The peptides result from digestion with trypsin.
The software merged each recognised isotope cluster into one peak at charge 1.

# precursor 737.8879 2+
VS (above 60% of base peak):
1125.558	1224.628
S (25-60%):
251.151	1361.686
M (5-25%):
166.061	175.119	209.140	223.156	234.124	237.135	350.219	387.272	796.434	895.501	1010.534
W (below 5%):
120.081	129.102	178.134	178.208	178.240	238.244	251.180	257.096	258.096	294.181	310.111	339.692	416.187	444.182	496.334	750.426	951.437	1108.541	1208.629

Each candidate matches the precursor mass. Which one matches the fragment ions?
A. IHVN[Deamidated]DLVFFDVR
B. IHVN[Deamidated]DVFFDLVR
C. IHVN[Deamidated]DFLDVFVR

B, that is, IHVN[Deamidated]DVFFDLVR.

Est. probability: 99%
Ion assignments: 120.08 [F immonium], 175.12 [y1], 209.14 [internal-HV-CO], 223.16 [a2], 237.14 [internal-HV], 251.15 [b2], 350.22 [b3], 387.27 [y3], 796.43 [y6], 895.50 [y7], 1010.53 [y8], 1108.54 [y9-NH3], 1125.56 [y9], 1224.63 [y10], 1361.69 [y11]